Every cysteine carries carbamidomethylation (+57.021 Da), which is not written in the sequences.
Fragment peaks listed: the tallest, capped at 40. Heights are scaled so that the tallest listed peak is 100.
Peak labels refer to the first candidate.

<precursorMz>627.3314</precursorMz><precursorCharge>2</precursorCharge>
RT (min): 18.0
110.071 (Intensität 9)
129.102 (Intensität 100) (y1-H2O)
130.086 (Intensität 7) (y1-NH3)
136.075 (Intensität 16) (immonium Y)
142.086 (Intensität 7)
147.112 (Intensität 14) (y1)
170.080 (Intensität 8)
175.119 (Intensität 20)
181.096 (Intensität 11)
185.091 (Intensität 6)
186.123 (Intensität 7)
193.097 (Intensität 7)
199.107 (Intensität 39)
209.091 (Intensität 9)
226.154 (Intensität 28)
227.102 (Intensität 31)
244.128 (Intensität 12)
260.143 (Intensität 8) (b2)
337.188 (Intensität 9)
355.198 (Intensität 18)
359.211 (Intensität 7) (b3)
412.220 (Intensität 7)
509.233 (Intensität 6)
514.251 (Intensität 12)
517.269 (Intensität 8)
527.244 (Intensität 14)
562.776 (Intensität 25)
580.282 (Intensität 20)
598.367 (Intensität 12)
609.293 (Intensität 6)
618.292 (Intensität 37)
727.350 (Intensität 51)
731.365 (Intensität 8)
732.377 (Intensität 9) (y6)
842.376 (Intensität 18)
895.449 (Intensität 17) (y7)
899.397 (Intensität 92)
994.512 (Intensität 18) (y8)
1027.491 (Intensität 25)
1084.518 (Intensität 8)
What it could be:
1) MKVYQTNEIK, 0.90
Calculated monoisotopic mass: 1252.6486 Da
Precursor mass error: -0.2 ppm
Intensity explained: 26%
Bond coverage: 4 of 9
Order taken from the database: M1-K2, Q5-I9

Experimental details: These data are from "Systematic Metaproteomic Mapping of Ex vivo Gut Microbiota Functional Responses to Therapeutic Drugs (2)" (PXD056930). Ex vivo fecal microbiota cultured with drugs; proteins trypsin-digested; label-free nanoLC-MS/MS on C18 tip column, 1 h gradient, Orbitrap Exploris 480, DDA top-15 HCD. Experimental condition: organism: human gut metagenome; material: feces (ex vivo cultured gut microbiota). Digest: trypsin. The spectra come from Orbitrap Exploris 480, and fragmentation was by HCD.